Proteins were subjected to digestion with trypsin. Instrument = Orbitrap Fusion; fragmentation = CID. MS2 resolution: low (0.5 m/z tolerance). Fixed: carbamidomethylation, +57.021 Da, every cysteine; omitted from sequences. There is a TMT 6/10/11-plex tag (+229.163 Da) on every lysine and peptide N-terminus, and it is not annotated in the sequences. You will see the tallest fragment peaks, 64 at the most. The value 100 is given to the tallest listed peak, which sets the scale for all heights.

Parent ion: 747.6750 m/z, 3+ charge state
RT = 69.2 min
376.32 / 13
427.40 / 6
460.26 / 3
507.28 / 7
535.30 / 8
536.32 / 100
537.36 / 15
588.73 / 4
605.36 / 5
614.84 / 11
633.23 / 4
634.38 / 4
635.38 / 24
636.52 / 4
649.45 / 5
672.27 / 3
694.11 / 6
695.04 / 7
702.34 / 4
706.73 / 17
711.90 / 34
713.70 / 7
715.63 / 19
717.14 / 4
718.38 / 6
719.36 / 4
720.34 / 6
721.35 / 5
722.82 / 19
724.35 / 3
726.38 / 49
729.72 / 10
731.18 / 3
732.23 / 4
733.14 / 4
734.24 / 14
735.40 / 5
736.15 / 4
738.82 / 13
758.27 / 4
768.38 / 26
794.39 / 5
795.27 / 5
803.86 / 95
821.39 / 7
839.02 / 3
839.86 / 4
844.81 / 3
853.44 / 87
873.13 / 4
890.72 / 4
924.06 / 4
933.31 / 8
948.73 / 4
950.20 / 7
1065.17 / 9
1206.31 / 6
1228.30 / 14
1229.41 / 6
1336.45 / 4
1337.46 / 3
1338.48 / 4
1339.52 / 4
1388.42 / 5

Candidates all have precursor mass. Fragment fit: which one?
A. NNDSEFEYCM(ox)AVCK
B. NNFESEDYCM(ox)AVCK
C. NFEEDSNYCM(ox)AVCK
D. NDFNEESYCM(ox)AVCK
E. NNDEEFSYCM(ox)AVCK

B. Counting the matched b and y ions gives 12 for A, 15 for B, 11 for C, 12 for D and 12 for E.

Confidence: secure, 99%
Assignments: 376.32 is y1 +K, 536.32 is y2 +C, 635.38 is y3 +V, 853.44 is y5 +M(ox)A, 588.73 is y7^2+ +YC, 605.36 is b3 +NNF, 734.24 is b4 +E, 821.39 is b5 +S, 1228.30 is b8 +EDY, 614.84 is b8^2+, 1388.42 is b9 +C, 768.38 is b10^2+ +M(ox), 803.86 is b11^2+ +A, 933.31 is b13^2+ or b6-NH3, 537.36 is y2 iso1, 636.52 is y3 iso1, 735.40 is b4 iso1, 1229.41 is b8 iso1